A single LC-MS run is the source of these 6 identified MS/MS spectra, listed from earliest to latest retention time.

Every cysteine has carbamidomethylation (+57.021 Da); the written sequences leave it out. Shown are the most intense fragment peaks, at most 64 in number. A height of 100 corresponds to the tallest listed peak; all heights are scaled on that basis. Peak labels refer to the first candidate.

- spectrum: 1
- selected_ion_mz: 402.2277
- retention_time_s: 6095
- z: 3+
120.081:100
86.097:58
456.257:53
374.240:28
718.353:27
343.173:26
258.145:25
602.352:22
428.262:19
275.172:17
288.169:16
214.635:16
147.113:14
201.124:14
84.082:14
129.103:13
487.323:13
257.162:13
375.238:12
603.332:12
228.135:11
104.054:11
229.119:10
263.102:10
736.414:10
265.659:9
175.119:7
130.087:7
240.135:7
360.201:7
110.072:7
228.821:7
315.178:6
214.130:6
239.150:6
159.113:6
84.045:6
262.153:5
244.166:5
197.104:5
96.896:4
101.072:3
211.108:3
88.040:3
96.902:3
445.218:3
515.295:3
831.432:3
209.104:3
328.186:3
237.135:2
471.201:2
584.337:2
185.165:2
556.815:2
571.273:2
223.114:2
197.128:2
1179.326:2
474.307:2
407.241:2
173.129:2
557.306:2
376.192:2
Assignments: immonium E-H2O 84.045; immonium K-NH3 84.082; immonium L/I 86.097; immonium D 88.040; immonium Q 101.072; immonium F 120.081; y1-H2O 129.103; y1-NH3 130.087; y1 147.113; b2-NH3 197.104; internal-DL-CO 201.124; b2 214.130; internal-VQ 228.135; internal-DL 229.119; y4(2+) 244.166; y2-H2O 257.162; y2-NH3 258.145; internal-FD 263.102; y2 275.172; a3 315.178; internal-DLV 328.186; b3 343.173; y3 374.240; a4 428.262; b4 456.257; y4 487.323; y5-H2O 584.337; y5 602.352; b5 603.332; b6 718.353; b7 831.432
Interpretation: GREIFDLVQK
How sure: firm
Mods: none | Mass error: +0.1 ppm | Precursor neutral mass: 1203.661 Da

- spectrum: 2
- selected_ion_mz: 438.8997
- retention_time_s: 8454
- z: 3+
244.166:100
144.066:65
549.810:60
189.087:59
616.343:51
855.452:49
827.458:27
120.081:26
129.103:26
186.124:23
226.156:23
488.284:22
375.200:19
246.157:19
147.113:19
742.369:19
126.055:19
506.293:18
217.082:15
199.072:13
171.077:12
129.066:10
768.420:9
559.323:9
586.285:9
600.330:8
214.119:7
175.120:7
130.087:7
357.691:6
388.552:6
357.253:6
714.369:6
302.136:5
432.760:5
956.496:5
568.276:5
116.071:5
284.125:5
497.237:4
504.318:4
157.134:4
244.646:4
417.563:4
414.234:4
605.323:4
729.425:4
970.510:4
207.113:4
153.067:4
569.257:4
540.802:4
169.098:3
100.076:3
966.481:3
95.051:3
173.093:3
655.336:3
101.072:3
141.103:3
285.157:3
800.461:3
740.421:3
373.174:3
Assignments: immonium F 120.081; y1-H2O 129.103; y1-NH3 130.087; y1 147.113; a2 189.087; b2-H2O 199.072; b2 217.082; y2-H2O 226.156; y2 244.166; y3 357.253; y7(2+) 432.760; y4 504.318; y8(2+) 506.293; y9-H2O(2+) 540.802; y9(2+) 549.810; y10(2+) 600.330
Interpretation: DTSFRGFFLPK
How sure: firm
Mods: none | Mass error: +0.3 ppm | Precursor neutral mass: 1313.677 Da

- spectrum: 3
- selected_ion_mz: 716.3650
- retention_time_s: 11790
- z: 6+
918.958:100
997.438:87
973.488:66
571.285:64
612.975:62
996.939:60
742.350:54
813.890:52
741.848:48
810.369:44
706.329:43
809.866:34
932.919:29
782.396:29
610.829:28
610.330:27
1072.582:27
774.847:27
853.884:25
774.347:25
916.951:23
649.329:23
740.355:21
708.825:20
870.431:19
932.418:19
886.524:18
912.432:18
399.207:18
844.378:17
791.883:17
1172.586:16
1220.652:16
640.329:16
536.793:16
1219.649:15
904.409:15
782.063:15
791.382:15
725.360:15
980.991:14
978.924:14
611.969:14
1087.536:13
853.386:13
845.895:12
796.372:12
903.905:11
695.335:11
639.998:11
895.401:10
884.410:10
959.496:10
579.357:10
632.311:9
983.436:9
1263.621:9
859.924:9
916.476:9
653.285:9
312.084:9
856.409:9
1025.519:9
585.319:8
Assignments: internal-GIPM 399.207; y5 585.319; y16(3+) 612.975; b19(3+) 649.329; b21(3+) 725.360; y13(2+) 740.355; b23(3+) 782.063; b23(3+) 13C 782.396; y14(2+) 813.890; y15(2+) 870.431; b10-NH3 895.401; b10 912.432; b18(2+) 916.951; y16(2+) 918.958; b19(2+) 973.488; b11 1025.519; b21(2+) 1087.536; b23(2+) 1172.586; y11 1263.621
Interpretation: AFVTHGGANGLYEAIHHGIPMIGIPLFSEQHDNIAHMVAK
How sure: good
Mods: none | Mass error: +1.2 ppm | Precursor neutral mass: 4292.146 Da

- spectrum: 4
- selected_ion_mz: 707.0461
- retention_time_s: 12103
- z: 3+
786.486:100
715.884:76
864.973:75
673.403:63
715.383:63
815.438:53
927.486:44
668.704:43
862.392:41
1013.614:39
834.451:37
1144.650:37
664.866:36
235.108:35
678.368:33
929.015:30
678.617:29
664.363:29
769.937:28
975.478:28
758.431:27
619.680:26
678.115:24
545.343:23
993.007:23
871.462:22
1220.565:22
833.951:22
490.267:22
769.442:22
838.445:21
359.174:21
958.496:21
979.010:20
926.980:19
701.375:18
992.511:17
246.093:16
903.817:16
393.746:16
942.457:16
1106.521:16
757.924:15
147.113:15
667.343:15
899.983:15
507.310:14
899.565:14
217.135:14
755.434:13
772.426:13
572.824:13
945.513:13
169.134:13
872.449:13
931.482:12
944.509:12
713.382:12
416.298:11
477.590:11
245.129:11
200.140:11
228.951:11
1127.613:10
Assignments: y1 147.113; y3-NH3(2+) 200.140; a2 235.108; internal-MN 246.093; internal-IMN 359.174; y6(2+) 393.746; y3 416.298; b4 490.267; y8(2+) 507.310; y4 545.343; y9(2+) 572.824; y15(3+) 619.680; y16(3+) 668.704; y5 673.403; precursor-NH3(3+) 701.375; y12(2+) 757.924; y12(2+) 13C 758.431; y6 786.486; y13(2+) 815.438; b7 862.392; y14(2+) 864.973; y7 899.565; y15(2+) 929.015; b8 975.478; y8 1013.614; b9 1106.521; y9 1144.650; b10 1220.565
Interpretation: DFKVDQEIMNIIQERLK
How sure: firm
Mods: none | Mass error: +1.0 ppm | Precursor neutral mass: 2118.116 Da

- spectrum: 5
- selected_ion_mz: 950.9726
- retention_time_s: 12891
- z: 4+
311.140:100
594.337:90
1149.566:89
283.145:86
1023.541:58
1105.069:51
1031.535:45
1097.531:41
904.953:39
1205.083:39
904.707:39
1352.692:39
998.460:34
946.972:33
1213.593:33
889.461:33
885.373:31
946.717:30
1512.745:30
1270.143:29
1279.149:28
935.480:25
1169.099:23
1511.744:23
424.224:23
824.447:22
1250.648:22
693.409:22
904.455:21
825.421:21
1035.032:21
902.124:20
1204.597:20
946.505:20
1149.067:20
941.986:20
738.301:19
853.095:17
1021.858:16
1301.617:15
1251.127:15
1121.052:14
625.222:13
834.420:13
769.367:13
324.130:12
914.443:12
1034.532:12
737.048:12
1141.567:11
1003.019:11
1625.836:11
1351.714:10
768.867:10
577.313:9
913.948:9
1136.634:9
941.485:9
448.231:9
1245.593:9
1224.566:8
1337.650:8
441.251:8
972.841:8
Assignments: b3 324.130; b6 625.222; y18(3+) 737.048; b7 738.301; y12(2+) 768.867; y12(2+) 13C 769.367; y13(2+) 825.421; y21(3+) 853.095; b8 885.373; y14(2+) 889.461; y22(3+) 902.124; y30(4+) 904.455; y30(4+) 13C 904.707; y30(4+) 13C2 904.953; precursor-NH3(4+) 946.717; precursor-NH3(4+) 13C 946.972; y24(3+) 972.841; b9 998.460; y16(2+) 1003.019; y25(3+) 1021.858; y17(2+) 1031.535; b10 1097.531; y18(2+) 1105.069; y19(2+) 1169.099; y21-H2O(2+) 1270.143; y21(2+) 1279.149; b12 1301.617
Interpretation: ADHGDEIFLVFGYQFGNIKLPYTEEEEQLSRR
How sure: good
Mods: none | Mass error: +3.4 ppm | Precursor neutral mass: 3799.861 Da
Looks chimeric with: FYIQGGDWGSLICTNIAQMVPNHVK, charge 3, m/z 950.14; its peaks: b2 311.140; b3 424.224; y5 594.337; y6 693.409; y7 824.447; y9 1023.541; y10 1136.634; b11 1224.566; b12 1337.650; y12 1351.714; y13 1511.744

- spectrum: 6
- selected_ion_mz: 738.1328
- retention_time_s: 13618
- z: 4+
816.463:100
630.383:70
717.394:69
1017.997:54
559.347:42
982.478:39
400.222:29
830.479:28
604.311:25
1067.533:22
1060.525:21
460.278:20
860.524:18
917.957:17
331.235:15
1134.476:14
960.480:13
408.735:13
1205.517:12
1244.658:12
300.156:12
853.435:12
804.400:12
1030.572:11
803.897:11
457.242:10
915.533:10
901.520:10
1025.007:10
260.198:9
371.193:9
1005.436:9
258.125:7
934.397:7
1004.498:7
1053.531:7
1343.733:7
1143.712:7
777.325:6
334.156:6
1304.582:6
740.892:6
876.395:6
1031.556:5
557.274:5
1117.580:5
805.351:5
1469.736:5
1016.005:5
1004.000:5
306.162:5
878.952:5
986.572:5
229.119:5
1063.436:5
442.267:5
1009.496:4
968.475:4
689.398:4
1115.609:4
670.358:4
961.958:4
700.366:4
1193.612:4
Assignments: internal-VE 229.119; internal-WA 258.125; y2 260.198; internal-EAV 300.156; y3 331.235; internal-AVEA 371.193; y7-NH3(2+) 400.222; y7(2+) 408.735; y4-H2O 442.267; b4 457.242; y4 460.278; y5 559.347; b5 604.311; y6 630.383; a6 689.398; b6-NH3 700.366; b6 717.394; y13(2+) 740.892; b13(2+) 803.897; b13(2+) 13C 804.400; y7 816.463; b7 830.479; b14(2+) 853.435; y15(2+) 878.952; b8 901.520; y8 915.533; b15(2+) 917.957; y16(2+) 960.480; b16(2+) 982.478; y9 986.572; y17-H2O(2+) 1016.005; b17(2+) 1017.997; y17(2+) 1025.007; y18(2+) 1060.525; b18(2+) 1067.533; y10 1115.609; y11 1244.658; y12 1343.733; b12 1469.736
Interpretation: KNVDFLIAEYFEHVEEAVWAVEALK
How sure: firm
Mods: none | Mass error: +2.1 ppm | Precursor neutral mass: 2948.502 Da

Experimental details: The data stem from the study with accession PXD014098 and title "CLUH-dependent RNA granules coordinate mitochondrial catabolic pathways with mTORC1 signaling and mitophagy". The specimen is from Mus musculus. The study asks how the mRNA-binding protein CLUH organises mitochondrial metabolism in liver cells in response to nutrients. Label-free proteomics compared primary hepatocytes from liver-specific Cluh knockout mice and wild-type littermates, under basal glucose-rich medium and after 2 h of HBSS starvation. Recorded for this sample: material: primary hepatocytes; genotype: liver-specific Cluh knockout. Proteolysis: trypsin. MS instrument: Q Exactive | fragmentation: HCD.